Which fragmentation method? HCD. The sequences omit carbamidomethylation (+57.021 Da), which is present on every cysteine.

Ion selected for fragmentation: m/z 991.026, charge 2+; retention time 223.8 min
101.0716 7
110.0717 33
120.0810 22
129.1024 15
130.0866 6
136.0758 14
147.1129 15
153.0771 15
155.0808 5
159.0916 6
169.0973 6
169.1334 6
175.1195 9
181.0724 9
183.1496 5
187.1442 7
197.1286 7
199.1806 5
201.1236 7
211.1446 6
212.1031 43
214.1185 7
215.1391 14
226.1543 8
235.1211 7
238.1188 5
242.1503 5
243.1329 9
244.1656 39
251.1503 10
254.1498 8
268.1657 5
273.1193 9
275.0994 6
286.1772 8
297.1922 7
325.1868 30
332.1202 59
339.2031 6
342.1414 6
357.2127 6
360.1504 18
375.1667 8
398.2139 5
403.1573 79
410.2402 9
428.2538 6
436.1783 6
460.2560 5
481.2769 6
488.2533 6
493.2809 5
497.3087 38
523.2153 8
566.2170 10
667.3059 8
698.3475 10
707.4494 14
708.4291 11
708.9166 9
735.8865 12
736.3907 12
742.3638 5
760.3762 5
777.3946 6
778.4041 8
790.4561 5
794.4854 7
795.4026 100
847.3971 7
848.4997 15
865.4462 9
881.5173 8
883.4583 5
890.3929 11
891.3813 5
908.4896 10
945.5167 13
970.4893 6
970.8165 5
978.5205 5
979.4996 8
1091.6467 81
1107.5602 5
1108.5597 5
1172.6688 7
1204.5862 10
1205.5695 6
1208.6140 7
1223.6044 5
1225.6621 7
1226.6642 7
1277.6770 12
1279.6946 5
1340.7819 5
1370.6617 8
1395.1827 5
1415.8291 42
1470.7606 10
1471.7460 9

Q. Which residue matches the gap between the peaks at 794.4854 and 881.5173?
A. That is a gap of 87.0319, so it matches serine (S) (residue mass 87.0320).

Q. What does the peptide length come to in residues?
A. A total of 20 residues.

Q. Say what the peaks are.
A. [(147.1129, "y1 +K"), (244.1656, "y2 +P"), (497.3087, "y5 +PGV"), (707.4494, "y7 +PL"), (794.4854, "y8 +S"), (881.5173, "y9 +S"), (1091.6467, "y11 +PL"), (1415.8291, "y14 +PNI"), (275.0994, "b3 +[Carbamyl]-SSG"), (332.1202, "b4 +G"), (403.1573, "b5 +A"), (566.2170, "b6 +Y"), (890.3929, "b9 +PNI"), (129.1024, "y1-H2O"), (130.0866, "y1-NH3"), (226.1543, "y2-H2O"), (254.1498, "internal-PGV"), (268.1657, "internal-LPG"), (273.1193, "internal-SGGA"), (325.1868, "internal-PNI"), (375.1667, "internal-YPN"), (488.2533, "internal-YPNI"), (136.0758, "immonium Y")]

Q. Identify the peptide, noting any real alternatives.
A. [Carbamyl]-SSGGAYPNIPLSSPLPGVPK 99%

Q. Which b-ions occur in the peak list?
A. b3, b4, b5, b6 and b9.

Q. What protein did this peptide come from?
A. Mitochondrial-processing peptidase subunit alpha (PMPCA, Q10713), residues 34 to 53.